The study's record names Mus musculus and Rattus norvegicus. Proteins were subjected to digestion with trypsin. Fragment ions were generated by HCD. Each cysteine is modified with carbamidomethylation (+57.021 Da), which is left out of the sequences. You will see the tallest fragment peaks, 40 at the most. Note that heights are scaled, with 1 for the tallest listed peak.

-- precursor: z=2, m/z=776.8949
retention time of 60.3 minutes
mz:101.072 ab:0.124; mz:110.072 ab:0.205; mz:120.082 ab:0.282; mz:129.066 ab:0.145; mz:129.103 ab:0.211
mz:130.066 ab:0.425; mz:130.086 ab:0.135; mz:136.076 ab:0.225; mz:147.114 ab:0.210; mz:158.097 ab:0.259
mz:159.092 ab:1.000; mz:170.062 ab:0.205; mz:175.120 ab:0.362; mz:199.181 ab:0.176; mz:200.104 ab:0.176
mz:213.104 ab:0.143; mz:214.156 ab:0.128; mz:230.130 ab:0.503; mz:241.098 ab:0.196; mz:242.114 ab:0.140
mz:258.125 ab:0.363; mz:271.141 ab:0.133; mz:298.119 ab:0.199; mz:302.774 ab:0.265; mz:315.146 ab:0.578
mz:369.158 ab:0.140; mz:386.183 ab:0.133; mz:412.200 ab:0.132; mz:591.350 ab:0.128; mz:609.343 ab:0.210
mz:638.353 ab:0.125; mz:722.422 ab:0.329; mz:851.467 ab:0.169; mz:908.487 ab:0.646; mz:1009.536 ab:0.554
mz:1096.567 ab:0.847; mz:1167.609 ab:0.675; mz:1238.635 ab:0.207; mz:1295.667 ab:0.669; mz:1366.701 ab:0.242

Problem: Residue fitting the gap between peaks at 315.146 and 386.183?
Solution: With a residue mass of 71.037, alanine (A) matches the gap of 71.037.

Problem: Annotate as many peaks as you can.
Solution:
175.120  y1 +R
609.343  y5
722.422  y6 +L
851.467  y7 +E
908.487  y8 +G
1009.536  y9 +T
1096.567  y10 +S
1167.609  y11 +A
1238.635  y12 +A
1295.667  y13 +G
1366.701  y14 +A
258.125  b2 +WA
315.146  b3 +G
386.183  b4 +A
230.130  a2
101.072  internal-AG-CO
129.066  internal-AG
200.104  internal-AGA
271.141  internal-AGAA
120.082  immonium F
159.092  immonium W

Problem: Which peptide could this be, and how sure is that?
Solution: WAGAASTGELSFSLR, probability 0.99

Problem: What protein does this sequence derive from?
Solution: Neurexin-2 (Nrxn2, E9Q7X7, Mus musculus), residues 44 to 58; it is shared, with other genes numbering 3.

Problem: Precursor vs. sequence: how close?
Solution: m/z calculated: 776.8914. Resulting error: +4.6 ppm.